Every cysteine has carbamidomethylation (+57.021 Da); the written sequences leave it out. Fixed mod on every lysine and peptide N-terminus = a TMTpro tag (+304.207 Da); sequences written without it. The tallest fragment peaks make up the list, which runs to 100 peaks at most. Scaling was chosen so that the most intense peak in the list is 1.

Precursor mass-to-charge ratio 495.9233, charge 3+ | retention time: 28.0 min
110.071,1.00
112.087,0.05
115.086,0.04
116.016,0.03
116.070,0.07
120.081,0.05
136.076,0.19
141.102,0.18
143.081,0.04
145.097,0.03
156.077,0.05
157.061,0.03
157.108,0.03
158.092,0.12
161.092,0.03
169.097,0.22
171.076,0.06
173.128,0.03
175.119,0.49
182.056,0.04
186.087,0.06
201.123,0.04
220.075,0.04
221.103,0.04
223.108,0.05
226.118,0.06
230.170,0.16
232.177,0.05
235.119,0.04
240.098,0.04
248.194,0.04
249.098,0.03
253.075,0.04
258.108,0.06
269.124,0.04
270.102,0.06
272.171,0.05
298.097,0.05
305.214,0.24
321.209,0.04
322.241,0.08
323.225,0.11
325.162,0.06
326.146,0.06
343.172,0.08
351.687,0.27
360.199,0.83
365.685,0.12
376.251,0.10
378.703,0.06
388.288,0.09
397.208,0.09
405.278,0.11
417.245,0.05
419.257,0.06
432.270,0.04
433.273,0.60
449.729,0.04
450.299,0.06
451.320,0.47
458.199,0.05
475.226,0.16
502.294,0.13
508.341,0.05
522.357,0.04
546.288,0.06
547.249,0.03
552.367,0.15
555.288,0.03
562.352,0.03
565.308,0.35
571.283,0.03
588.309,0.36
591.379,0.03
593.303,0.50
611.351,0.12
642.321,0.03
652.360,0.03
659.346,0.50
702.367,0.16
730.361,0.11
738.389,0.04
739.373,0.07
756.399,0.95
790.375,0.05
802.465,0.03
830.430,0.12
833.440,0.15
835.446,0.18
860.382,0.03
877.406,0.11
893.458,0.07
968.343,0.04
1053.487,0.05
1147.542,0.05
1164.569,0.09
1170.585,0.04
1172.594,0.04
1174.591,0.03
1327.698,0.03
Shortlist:
- QCHPALDGQR: 0.99
Modifications: only the fixed ones | Backbone bonds with an ion: 8 of 9 | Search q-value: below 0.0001 | Protein: Insulin-like growth factor-binding protein 4 (Igfbp4, P47879) | Protein's organism: Mus musculus | Order not fixed by the main ion series: G8-Q9
Identified fragments:
m/z 175.119: y1
m/z 360.199: y3
m/z 475.226: y4
m/z 588.309: y5
m/z 659.346: y6
m/z 756.399: y7
m/z 378.703: y7++
m/z 893.458: y8
m/z 1053.487: y9
m/z 433.273: b1
m/z 593.303: b2
m/z 730.361: b3
m/z 365.685: b3++
m/z 449.729: b5++
m/z 157.108: y1-H2O
m/z 158.092: y1-NH3
m/z 343.172: y3-NH3
m/z 458.199: y4-NH3
m/z 571.283: y5-NH3
m/z 642.321: y6-NH3
m/z 738.389: y7-H2O
m/z 739.373: y7-NH3
m/z 405.278: a1
m/z 565.308: a2
m/z 702.367: a3
m/z 141.102: PA-CO internal
m/z 169.097: PA internal
m/z 186.087: GQ internal
m/z 235.119: HP internal
m/z 270.102: CH-CO internal
m/z 298.097: CH internal
m/z 397.208: PALD internal
m/z 110.071: Imm-H
m/z 112.087: Imm-R-NH3
m/z 305.214: intact tag

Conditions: The sample originates from Mus musculus. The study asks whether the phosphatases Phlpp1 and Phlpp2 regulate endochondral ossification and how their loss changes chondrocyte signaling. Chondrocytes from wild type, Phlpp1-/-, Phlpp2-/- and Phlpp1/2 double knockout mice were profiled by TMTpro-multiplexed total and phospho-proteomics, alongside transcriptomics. Sample details: material: chondrocytes; extract: total protein (unenriched); fraction: 06. Proteins were subjected to digestion with trypsin. Acquisition was done on Orbitrap Fusion Lumos.